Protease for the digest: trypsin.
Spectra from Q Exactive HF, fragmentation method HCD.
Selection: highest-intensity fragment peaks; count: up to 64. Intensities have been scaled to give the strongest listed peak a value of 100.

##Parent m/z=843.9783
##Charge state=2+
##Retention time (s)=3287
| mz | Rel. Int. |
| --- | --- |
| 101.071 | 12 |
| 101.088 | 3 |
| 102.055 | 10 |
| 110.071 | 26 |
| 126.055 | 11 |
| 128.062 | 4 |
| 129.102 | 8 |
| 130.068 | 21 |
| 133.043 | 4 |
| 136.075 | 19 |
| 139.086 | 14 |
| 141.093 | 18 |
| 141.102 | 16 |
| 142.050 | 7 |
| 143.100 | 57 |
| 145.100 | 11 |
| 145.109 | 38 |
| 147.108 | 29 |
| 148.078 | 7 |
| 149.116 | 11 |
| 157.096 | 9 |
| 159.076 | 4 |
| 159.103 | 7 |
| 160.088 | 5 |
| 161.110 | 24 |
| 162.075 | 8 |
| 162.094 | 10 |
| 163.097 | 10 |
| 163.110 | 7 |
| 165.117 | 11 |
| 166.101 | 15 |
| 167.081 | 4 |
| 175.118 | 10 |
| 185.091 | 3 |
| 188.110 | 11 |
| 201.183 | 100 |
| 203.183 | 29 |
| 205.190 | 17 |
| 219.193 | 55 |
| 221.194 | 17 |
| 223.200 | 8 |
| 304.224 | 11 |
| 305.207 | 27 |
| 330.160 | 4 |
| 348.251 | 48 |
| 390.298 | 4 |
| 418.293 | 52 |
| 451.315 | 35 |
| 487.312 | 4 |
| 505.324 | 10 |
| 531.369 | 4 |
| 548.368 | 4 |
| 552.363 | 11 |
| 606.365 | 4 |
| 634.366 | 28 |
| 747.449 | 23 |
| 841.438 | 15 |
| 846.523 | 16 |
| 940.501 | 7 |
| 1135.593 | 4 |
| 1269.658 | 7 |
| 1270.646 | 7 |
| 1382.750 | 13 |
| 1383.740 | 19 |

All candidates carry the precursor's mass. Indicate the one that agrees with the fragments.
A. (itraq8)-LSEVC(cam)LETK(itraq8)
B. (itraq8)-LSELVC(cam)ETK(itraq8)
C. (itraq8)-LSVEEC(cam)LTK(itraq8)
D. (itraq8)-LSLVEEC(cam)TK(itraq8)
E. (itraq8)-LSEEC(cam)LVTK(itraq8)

B

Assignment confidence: secure, 99%
Explained peaks: 102.055 immonium E, 133.043 immonium C(cam), 390.298 a1, 418.293 b1, 451.315 y1, 487.312 b2-H2O, 505.324 b2, 552.363 y2, 606.365 a3, 634.366 b3, 747.449 b4, 841.438 y4, 846.523 b5, 940.501 y5, 1135.593 b7, 1269.658 y8